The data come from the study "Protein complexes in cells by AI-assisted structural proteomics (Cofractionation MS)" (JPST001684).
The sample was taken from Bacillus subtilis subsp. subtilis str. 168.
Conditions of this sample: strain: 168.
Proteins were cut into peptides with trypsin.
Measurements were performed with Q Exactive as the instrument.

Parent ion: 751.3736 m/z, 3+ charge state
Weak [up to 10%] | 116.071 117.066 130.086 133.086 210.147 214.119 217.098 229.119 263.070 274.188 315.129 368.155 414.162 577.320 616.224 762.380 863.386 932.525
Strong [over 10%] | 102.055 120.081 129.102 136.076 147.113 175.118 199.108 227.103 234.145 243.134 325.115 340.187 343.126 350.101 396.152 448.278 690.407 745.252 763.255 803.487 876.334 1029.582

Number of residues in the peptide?
It contains 21 residues.

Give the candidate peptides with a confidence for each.
[-17.0265]-QSGSASDM[+15.9949]IFSIPELIETLSK
Conf.: confident, 99%

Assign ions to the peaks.
1029.582 y9, 120.081 imm. F, 325.115 b4-H2O, 227.103 internal PE, 763.255 b8, 340.187 internal IPE, 396.152 b5-H2O, 803.487 y7, 234.145 y2, 199.108 internal PE-CO, 350.101 internal SDM[+15.9949], 343.126 b4, 876.334 b9, 690.407 y6, 745.252 b8-H2O, 102.055 imm. E, 448.278 y4, 129.102 y1-H2O, 243.134 internal EL, 147.113 y1, 577.320 y5, 414.162 b5, 932.525 y8, 616.224 b7, 130.086 y1-NH3, 263.070 internal DM[+15.9949], 315.129 a4

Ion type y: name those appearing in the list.
y1, y2, y4, y5, y6, y7, y8 and y9.

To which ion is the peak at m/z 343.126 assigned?
The ion b4 accounts for m/z 343.126: the first 4 residues (QSGS), charge 1+.

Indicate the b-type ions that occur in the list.
b4, b5, b7, b8 and b9.

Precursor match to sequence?
The error is +2.7 ppm relative to the theoretical m/z of 751.3716.